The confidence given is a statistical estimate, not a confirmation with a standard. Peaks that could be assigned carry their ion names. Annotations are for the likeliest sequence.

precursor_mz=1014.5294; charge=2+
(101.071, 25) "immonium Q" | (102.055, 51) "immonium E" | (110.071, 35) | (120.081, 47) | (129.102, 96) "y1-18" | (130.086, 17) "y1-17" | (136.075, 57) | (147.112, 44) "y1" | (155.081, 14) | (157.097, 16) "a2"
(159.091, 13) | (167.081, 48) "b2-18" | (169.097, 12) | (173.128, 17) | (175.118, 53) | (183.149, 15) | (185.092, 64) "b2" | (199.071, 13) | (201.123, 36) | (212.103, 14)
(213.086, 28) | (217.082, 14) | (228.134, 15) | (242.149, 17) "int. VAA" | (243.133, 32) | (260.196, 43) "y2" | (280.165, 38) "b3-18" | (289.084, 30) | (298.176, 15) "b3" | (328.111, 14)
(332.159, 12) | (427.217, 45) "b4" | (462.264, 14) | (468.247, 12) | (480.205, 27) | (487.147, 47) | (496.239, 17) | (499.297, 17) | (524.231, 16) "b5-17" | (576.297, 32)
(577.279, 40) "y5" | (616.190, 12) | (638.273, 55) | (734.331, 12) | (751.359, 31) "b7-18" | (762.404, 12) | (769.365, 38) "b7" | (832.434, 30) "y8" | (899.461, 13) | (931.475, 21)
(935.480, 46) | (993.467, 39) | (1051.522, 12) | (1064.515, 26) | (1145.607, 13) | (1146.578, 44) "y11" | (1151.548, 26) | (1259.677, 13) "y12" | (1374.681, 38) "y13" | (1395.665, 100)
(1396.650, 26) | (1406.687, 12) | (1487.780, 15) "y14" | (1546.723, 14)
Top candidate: PSLENLDLSQVAAISN(+0.98)DLK - 0.98
Modifications: deamidation on N16 | Error: +1.0 ppm | Bond coverage: 11 of 18 | Species: Homo sapiens | Neutral mass: 2027.044 Da

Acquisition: Sample organism: Homo sapiens. Post-mortem brain tissue from a person with dementia was separated by ultracentrifugation into soluble and aggregated (amyloidal plaque) protein fractions to profile their proteomes and protein deamidation. Tryptic peptides of each preparation were fractionated by ERLIC and each fraction analysed by LC-MS/MS. Sample conditions: run type: fraction series; material: post-mortem brain tissue; clinical group: dementia; fraction: ERLIC fraction 12. Fragmentation used: HCD.